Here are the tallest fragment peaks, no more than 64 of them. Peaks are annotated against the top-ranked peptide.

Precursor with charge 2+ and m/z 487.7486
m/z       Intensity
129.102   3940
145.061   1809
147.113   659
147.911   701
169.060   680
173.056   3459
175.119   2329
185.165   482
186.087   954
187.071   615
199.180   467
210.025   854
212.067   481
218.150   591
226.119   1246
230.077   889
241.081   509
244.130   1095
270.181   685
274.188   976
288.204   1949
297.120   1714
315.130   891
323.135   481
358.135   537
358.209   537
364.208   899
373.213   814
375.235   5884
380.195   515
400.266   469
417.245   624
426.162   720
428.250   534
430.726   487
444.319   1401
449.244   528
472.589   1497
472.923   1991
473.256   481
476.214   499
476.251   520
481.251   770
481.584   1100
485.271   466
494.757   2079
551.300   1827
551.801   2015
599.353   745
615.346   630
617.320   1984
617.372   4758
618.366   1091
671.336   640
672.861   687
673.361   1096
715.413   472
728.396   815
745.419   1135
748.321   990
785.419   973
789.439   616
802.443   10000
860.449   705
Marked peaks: y(7) at 802.443, y(3) at 375.235, b(1) at 173.056, y(1) at 175.119, a(1) at 145.061, GQE-H2O internal at 297.120, y(6) at 745.419, y(2) at 274.188, y(7)-NH3 at 785.419, GQ internal at 186.087, y(6)-H2O++ at 364.208, GQE internal at 315.130, b(2) at 230.077, y(6)-NH3 at 728.396, y(6)++ at 373.213, y(5)-H2O at 599.353, y(3)-NH3 at 358.209, b(3) at 358.135, b(2)-H2O at 212.067
Likeliest peptide: (carb)-EGQEITVR
Confidence: highly likely
Also possible: nothing close
PTMs: carbamylation on the N-terminus | Precursor mass error: -0.2 ppm | Explained intensity: 43% | Taxon: Dehalococcoides mccartyi | Order not fixed by the main ion series: E4-I5

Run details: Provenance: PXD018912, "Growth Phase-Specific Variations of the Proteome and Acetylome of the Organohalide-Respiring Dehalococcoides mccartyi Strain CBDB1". Sample source (organism): Dehalococcoides mccartyi CBDB1. Sample details: strain: CBDB1; material: cells; medium: carbonate-buffered synthetic medium with acetate, hydrogen and 1,2,3-trichlorobenzene. The peptides result from digestion with trypsin.